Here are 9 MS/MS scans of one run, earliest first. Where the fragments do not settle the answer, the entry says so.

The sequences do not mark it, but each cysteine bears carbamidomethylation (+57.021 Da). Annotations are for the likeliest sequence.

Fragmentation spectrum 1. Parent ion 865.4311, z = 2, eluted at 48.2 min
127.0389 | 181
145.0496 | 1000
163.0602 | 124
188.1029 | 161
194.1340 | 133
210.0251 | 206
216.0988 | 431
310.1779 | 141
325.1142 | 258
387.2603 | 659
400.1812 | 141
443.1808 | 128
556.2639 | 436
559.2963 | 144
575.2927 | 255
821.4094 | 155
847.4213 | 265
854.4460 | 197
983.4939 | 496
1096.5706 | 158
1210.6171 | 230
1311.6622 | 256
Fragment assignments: 188.1029 is a2, 216.0988 is b2, 400.1812 is b4-H2O, 854.4460 is y7, 983.4939 is y8, 1096.5706 is y9, 1210.6171 is y10, 1311.6622 is y11
Interpretation: NTTTTNIENTQNIHK with an M+1 precursor
Estimated confidence: 0.90
Formula: C70H117N23O28
Calculated mass: 1727.8438 Da
From protein: SAXO downstream of blistered (Sdb, A1Z9M5)
Protein's organism: Drosophila melanogaster

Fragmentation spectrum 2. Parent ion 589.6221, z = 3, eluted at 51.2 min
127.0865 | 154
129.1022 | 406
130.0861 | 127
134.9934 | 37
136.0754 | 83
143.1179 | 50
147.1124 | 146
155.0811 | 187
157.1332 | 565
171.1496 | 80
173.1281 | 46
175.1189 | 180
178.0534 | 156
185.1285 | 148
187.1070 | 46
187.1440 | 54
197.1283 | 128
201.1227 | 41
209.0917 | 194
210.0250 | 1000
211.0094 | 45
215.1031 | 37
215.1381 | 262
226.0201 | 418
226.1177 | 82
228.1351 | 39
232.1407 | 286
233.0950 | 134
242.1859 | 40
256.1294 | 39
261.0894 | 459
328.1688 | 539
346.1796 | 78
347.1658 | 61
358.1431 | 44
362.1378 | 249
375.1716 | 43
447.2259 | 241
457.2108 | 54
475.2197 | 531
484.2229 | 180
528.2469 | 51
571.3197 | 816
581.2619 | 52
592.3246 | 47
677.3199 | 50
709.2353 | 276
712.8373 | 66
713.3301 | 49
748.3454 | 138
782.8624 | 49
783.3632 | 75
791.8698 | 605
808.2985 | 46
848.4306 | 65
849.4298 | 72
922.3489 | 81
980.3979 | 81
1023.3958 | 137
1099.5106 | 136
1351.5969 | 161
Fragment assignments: 157.1332 is a2, 175.1189 is y1, 185.1285 is b2, 232.1407 is y2, 347.1658 is y3, 484.2229 is y4, 528.2469 is y14³⁺, 677.3199 is y11²⁺, 712.8373 is y12²⁺, 748.3454 is y13²⁺, 782.8624 is y14-H2O²⁺, 783.3632 is y14-NH3²⁺, 791.8698 is y14²⁺
Interpretation: AISAANQIRDQDHN(+0.98)GR
Estimated confidence: 0.98
Formula: C70H115N27O27
Calculated mass: 1765.8456 Da
From protein: Gelsolin (Gel, Q07171)
Protein's organism: Drosophila melanogaster

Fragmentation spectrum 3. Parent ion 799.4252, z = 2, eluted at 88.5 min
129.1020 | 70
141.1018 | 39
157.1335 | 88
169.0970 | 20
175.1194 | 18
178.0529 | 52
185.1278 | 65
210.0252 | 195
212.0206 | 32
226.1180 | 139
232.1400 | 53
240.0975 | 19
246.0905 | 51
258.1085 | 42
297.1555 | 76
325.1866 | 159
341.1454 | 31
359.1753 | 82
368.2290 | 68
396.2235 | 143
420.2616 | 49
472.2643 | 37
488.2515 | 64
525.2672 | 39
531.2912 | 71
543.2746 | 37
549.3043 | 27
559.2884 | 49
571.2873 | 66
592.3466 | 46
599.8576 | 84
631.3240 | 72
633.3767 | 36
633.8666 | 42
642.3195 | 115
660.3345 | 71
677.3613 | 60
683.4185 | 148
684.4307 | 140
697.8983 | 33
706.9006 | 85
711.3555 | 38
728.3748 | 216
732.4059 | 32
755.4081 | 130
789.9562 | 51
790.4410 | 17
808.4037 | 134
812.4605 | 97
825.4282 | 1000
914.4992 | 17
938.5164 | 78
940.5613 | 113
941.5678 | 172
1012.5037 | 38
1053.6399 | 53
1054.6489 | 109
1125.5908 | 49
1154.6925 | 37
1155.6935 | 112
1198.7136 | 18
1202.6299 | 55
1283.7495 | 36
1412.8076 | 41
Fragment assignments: 175.1194 is y1, 246.0905 is b2, 258.1085 is int(ADA), 359.1753 is b3, 472.2643 is b4, 755.4081 is y6, 825.4282 is b8-NH3, 1012.5037 is y9, 1125.5908 is y10
Interpretation: NMLIIADAPPEKER with an M+1 precursor
Estimated confidence: 0.55

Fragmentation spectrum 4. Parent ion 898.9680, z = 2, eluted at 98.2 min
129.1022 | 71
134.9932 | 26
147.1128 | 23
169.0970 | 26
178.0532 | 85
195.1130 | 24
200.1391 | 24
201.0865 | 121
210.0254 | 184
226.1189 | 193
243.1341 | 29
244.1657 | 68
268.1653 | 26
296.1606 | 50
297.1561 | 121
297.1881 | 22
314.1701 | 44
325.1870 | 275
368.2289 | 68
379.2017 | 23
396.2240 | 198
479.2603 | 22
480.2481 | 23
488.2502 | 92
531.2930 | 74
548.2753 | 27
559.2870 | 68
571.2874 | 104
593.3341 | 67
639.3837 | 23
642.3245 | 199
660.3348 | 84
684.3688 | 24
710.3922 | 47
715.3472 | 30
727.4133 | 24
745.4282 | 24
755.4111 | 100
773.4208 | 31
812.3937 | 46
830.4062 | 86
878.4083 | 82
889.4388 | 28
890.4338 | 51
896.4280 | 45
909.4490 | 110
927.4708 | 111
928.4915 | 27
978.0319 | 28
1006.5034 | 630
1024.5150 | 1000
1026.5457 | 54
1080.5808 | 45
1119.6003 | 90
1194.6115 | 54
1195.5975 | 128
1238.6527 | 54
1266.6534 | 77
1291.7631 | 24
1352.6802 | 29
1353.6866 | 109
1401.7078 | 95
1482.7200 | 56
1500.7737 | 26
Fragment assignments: 129.1022 is y1-H2O, 147.1128 is y1, 169.0970 is b2, 195.1130 is int(PP), 200.1391 is y2-H2O, 226.1189 is int(PQ), 297.1561 is b3, 325.1870 is int(PQV), 368.2289 is a4, 379.2017 is b4-NH3, 396.2240 is b4, 488.2502 is int(PQVY), 531.2930 is a5, 559.2870 is b5, 642.3245 is b6-H2O, 660.3348 is b6, 715.3472 is y6-H2O, 745.4282 is a7, 755.4111 is b7-H2O, 773.4208 is b7, 812.3937 is y7-H2O, 830.4062 is y7, 909.4490 is y8-H2O, 1006.5034 is y9-H2O, 1024.5150 is y9, 1238.6527 is y11, 1401.7078 is y12, 1500.7737 is y13
Interpretation: APQVYTIPPPKEQ(-17.03)M(+15.99)AK
Estimated confidence: 0.65

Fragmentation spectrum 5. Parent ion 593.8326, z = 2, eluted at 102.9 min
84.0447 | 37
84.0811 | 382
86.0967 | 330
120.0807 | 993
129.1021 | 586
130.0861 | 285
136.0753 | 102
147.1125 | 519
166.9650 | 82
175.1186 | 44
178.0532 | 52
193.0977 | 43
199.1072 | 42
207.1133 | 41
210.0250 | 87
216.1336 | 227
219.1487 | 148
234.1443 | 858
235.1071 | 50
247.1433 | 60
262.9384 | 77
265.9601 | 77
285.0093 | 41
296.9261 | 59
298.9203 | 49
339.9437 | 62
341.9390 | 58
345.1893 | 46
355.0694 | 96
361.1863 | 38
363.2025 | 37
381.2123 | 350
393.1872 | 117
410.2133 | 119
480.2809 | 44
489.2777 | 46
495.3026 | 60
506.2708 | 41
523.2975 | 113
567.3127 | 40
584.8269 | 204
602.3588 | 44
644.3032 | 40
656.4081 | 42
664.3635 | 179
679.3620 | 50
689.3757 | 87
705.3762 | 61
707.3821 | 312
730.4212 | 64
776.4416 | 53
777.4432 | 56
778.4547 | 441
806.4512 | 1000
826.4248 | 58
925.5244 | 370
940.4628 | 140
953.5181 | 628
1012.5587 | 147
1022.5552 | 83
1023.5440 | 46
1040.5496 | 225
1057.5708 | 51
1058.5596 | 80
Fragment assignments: 84.0811 is imm(K-NH3), 86.0967 is imm(L/I), 120.0807 is imm(F), 129.1021 is y1-H2O, 130.0861 is y1-NH3, 147.1125 is y1, 207.1133 is int(FS-CO), 216.1336 is y2-H2O, 219.1487 is int(VF-CO), 234.1443 is y2, 235.1071 is int(FS), 247.1433 is int(VF), 345.1893 is b7-H2O²⁺, 363.2025 is y3-H2O, 381.2123 is y3, 393.1872 is b4-NH3, 410.2133 is b4, 480.2809 is y4, 495.3026 is a5, 506.2708 is b5-NH3, 523.2975 is b5, 567.3127 is y5, 584.8269 is precursor-H2O²⁺, 664.3635 is y6, 689.3757 is b7-H2O, 707.3821 is b7, 777.4432 is y7, 778.4547 is a8, 806.4512 is b8, 925.5244 is a9, 953.5181 is b9, 1012.5587 is a10, 1040.5496 is b10
Interpretation: VN(-17.03)GRIPSVFSK
Estimated confidence: 0.70

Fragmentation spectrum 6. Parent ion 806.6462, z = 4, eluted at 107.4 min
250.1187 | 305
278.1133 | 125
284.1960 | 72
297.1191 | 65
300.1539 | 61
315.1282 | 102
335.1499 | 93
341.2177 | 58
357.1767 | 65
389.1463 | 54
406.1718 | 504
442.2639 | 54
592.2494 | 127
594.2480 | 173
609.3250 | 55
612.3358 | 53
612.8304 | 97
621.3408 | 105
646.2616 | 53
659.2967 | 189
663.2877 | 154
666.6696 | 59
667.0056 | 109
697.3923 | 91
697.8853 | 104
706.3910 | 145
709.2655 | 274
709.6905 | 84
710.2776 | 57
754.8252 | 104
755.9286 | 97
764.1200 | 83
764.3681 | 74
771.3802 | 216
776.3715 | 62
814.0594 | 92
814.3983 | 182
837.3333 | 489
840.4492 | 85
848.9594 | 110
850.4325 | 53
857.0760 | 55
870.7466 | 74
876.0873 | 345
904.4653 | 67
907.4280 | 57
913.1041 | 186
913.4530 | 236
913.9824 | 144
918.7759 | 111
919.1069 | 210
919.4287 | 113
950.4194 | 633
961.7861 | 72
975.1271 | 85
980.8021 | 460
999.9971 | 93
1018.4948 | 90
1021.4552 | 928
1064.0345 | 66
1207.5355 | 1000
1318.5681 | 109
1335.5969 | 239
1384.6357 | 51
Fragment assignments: 284.1960 is b3, 297.1191 is int(GEQ-H2O), 300.1539 is int(IGE), 315.1282 is int(GEQ), 341.2177 is b4, 357.1767 is int(LEN), 609.3250 is y16³⁺, 612.3358 is y10-H2O²⁺, 612.8304 is y10-NH3²⁺, 621.3408 is y10²⁺, 666.6696 is y18³⁺, 667.0056 is y18³⁺ iso1, 697.3923 is y12-H2O²⁺, 697.8853 is y12-NH3²⁺, 706.3910 is y12²⁺, 755.9286 is y13²⁺, 764.1200 is y28⁴⁺, 764.3681 is y28⁴⁺ iso1, 771.3802 is y21³⁺, 814.0594 is y22³⁺, 814.3983 is y22³⁺ iso1, 840.4492 is y15-NH3²⁺, 848.9594 is y15²⁺, 857.0760 is y23³⁺, 876.0873 is y24³⁺, 904.4653 is y16-H2O²⁺, 918.7759 is y25³⁺, 919.1069 is y25³⁺ iso1, 961.7861 is y26³⁺, 980.8021 is y27³⁺, 1018.4948 is y28³⁺
Interpretation: GLIGEQGEQGEQGDEGEVGIP(+15.99)GRLENLRDR
Estimated confidence: 0.35

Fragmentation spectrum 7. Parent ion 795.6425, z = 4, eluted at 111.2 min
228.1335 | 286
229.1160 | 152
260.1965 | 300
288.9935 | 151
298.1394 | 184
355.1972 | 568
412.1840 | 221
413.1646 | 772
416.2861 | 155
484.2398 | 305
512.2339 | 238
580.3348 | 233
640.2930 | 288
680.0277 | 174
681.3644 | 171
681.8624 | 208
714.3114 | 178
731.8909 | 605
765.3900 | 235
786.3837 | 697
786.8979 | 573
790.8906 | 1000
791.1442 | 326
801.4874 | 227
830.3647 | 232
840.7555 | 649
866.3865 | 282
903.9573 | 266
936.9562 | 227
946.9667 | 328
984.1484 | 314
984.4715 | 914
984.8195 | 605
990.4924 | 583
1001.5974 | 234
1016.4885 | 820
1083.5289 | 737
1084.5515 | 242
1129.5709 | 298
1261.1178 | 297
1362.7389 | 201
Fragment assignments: 228.1335 is b2, 229.1160 is int(VE), 260.1965 is y2, 298.1394 is b3-NH3, 355.1972 is int(PEK), 412.1840 is b4-H2O, 413.1646 is b4-NH3, 416.2861 is y4, 484.2398 is int(EPEK), 512.2339 is b5-NH3, 580.3348 is y11²⁺, 640.2930 is b6-H2O, 681.3644 is y13²⁺, 681.8624 is y13²⁺ iso1, 731.8909 is y14²⁺, 765.3900 is y21³⁺, 790.8906 is precursor-NH3⁴⁺, 791.1442 is precursor-NH3⁴⁺ iso1, 801.4874 is y7, 840.7555 is y23³⁺, 866.3865 is b8-H2O, 946.9667 is y18²⁺, 984.1484 is y27³⁺, 990.4924 is y19²⁺, 1001.5974 is y9, 1083.5289 is y20²⁺
Interpretation: QVSDVEPEKWSSDVETSDGTSIKQEGVLK with an M+2 precursor
Estimated confidence: 0.90
Formula: C135H217N35O53
Calculated mass: 3176.5361 Da
From protein: Larval cuticle protein 65Ab1 (Lcp65Ab1, C0HL62)
Protein's organism: Drosophila melanogaster

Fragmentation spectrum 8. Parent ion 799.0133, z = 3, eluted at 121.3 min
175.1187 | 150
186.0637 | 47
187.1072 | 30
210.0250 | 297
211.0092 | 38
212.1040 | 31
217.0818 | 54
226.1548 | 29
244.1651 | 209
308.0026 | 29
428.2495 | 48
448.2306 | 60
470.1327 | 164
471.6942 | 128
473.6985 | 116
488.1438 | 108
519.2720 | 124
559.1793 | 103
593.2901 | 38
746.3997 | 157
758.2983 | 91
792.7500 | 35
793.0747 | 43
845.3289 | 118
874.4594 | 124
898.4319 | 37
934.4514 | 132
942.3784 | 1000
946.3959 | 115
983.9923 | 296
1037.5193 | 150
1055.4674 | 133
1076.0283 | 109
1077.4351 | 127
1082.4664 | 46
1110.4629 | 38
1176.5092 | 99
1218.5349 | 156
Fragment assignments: 175.1187 is y1, 471.6942 is y7²⁺, 473.6985 is b8²⁺, 758.2983 is y5, 845.3289 is y6, 942.3784 is y7, 946.3959 is b8, 1055.4674 is y8, 1077.4351 is b9, 1110.4629 is b18²⁺, 1176.5092 is b10, 1218.5349 is y9
Interpretation: CEKINGEDMVYLPSYEMCR with an M+1 precursor
Estimated confidence: 0.90
Formula: C100H156N26O34S4
Calculated mass: 2393.0160 Da
From protein: Protein smoothened (smo, P91682)
Protein's organism: Drosophila melanogaster

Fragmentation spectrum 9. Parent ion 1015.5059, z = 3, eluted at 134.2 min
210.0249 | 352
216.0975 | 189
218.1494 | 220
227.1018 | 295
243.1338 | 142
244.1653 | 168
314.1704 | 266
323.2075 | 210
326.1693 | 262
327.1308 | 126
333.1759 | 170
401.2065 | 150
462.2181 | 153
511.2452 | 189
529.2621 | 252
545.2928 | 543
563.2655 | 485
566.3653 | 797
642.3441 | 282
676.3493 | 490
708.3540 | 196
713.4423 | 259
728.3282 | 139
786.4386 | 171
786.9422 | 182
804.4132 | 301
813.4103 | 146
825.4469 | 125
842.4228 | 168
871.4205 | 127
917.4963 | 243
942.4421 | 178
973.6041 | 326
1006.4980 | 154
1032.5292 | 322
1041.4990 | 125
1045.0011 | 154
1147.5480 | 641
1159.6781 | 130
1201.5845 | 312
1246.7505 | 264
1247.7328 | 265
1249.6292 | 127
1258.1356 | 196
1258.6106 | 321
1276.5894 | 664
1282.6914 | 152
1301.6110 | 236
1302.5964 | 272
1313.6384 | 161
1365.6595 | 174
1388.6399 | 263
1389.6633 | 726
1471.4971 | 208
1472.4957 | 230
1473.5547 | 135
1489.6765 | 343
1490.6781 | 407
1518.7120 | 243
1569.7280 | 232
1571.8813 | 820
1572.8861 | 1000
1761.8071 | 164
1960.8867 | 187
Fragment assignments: 216.0975 is int(SQ), 218.1494 is y2, 243.1338 is int(LE), 314.1704 is b3, 333.1759 is y3, 401.2065 is b4, 462.2181 is y4, 511.2452 is b5-H2O, 529.2621 is b5, 563.2655 is y5, 642.3441 is b6, 676.3493 is y6, 804.4132 is y7, 842.4228 is b8, 917.4963 is y8, 1006.4980 is b18²⁺, 1032.5292 is y9, 1045.0011 is y18²⁺, 1147.5480 is y10, 1201.5845 is y21²⁺, 1249.6292 is y22-NH3²⁺, 1258.1356 is y22²⁺, 1276.5894 is y11, 1282.6914 is b12, 1313.6384 is y23-NH3²⁺, 1365.6595 is y24²⁺, 1389.6633 is y12, 1518.7120 is y13, 1761.8071 is y15, 1960.8867 is y17
Interpretation: ALESQLAELKAQNEELEDDLQLTEDAK with an M+1 precursor
Estimated confidence: 0.99
Formula: C128H211N33O52
Calculated mass: 3042.4881 Da
From protein: Myosin heavy chain, non-muscle (zip, Q99323)
Protein's organism: Drosophila melanogaster

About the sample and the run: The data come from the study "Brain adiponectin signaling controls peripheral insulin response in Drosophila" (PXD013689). Sample from Drosophila melanogaster. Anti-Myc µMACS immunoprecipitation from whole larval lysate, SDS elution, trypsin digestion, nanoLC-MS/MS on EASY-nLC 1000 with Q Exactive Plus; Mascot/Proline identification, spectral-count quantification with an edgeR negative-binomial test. The sample: material: whole larvae lysate; extract: anti-Myc immunoprecipitation. Protein cleavage by trypsin.